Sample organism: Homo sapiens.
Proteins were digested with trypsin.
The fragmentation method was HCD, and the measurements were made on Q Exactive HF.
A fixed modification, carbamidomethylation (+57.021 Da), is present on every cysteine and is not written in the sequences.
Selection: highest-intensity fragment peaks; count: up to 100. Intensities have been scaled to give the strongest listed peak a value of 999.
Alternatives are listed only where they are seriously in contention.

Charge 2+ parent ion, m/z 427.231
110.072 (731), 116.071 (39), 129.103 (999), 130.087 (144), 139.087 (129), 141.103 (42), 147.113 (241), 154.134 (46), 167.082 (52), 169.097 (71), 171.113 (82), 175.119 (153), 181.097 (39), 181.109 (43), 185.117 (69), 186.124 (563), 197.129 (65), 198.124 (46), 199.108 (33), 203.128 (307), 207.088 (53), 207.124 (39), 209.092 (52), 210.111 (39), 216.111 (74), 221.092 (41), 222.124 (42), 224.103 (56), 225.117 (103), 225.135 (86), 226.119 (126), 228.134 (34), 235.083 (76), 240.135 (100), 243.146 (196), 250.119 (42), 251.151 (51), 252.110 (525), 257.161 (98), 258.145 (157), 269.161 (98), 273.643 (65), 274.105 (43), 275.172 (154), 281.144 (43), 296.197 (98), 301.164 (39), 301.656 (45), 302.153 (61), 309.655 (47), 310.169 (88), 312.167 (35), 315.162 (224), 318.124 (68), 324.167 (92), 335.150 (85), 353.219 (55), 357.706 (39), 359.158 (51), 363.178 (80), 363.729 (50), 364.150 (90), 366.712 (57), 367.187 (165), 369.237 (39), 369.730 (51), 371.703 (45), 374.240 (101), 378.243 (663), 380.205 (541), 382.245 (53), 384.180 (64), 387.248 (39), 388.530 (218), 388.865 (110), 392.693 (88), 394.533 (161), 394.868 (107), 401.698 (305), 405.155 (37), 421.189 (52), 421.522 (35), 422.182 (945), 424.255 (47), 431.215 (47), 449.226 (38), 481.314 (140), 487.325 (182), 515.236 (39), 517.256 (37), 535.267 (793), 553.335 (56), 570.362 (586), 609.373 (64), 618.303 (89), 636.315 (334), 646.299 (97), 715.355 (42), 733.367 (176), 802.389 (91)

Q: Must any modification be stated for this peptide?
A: Yes; phosphorylation on T3.

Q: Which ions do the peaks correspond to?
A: 147.11 is y1 +K, 275.17 is y2 +Q, 374.24 is y3 +V, 487.33 is y4 +L, 186.12 is b2 +GK, 129.10 is y1-H2O, 130.09 is y1-NH3, 257.16 is y2-H2O, 258.15 is y2-NH3, 570.36 is y5-H3PO4, 169.10 is b2-NH3, 269.16 is b3-H3PO4, 382.25 is b4-H3PO4, 481.31 is b5-H3PO4, 281.14 is b5-H2O^2, 609.37 is b6-H3PO4, 378.24 is prec-H3PO4^2

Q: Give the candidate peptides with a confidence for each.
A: GKT[+79.9663]LVQK, 0.99

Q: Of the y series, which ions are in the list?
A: y1, y2, y3 and y4.

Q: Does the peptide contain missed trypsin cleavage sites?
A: Count: 1. Location: after K2.

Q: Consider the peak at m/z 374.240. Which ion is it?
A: The ion at m/z 374.240 is y3, corresponding to the last 3 residues (VQK), charge 1+.

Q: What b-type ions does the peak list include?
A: b2.